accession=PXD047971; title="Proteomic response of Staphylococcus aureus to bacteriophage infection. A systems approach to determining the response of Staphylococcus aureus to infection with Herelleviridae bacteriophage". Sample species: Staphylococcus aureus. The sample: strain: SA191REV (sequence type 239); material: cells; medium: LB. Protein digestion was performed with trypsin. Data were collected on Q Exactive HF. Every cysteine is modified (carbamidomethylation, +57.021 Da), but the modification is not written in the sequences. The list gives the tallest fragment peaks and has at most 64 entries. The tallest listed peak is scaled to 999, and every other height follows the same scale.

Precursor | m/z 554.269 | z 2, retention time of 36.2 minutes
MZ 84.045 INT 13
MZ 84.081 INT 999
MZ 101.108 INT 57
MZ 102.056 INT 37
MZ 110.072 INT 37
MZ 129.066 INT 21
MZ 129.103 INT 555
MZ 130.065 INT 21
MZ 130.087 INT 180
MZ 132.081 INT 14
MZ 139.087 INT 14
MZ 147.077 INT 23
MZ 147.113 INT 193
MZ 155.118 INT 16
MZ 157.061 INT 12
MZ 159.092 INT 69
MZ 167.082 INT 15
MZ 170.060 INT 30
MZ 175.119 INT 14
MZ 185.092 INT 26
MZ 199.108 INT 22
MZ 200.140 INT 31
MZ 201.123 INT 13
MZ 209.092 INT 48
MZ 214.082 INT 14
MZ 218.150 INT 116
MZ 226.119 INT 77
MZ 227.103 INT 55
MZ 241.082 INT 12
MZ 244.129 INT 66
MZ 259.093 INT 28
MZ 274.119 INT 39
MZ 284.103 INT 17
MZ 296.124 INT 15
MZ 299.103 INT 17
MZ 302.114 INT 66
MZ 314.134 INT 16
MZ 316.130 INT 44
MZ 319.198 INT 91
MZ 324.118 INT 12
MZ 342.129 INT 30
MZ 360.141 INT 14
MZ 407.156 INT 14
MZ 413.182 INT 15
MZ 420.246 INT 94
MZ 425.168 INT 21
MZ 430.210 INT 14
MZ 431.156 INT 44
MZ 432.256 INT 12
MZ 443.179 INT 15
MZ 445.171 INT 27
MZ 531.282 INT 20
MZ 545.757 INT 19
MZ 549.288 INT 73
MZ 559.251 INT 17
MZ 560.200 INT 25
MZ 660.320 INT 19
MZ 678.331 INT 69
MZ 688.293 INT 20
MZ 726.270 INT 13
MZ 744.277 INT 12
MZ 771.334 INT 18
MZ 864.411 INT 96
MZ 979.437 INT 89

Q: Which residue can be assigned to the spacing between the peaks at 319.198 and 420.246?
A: gap=101.048; residue=threonine (T); residue mass=101.048

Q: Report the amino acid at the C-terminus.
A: Lysine, K.

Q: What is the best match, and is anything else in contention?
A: KDWEETTAK - 99%

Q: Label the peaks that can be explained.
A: 147.113 -> y1, 218.150 -> y2, 319.198 -> y3, 420.246 -> y4, 549.288 -> y5, 678.331 -> y6, 864.411 -> y7, 979.437 -> y8, 244.129 -> b2, 430.210 -> b3, 559.251 -> b4, 688.293 -> b5, 129.103 -> y1-18, 130.087 -> y1-17, 200.140 -> y2-18, 201.123 -> y2-17, 531.282 -> y5-18, 660.320 -> y6-18, 226.119 -> b2-18, 227.103 -> b2-17, 413.182 -> b3-17, 771.334 -> b6-18, 101.108 -> a1, 545.757 -> p-17^2+, 342.129 -> internal-EET-18, 360.141 -> internal-EET, 431.156 -> internal-DWE, 445.171 -> internal-WEE, 560.200 -> internal-DWEE, 84.045 -> Imm-E-18, 84.081 -> Imm-K-17, 102.056 -> Imm-E, 159.092 -> Imm-W

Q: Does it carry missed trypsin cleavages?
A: The missed-cleavage count is 1, with no cut after K1.

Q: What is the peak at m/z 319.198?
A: m/z 319.198 is due to y3, that is, the last 3 residues (TAK), charge 1+.

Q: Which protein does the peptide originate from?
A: Ferrichrome-binding periplasmic protein (fhuD2, A0A9N8IIC6), residues 157 to 165 (other genes whose proteins hold it: 4).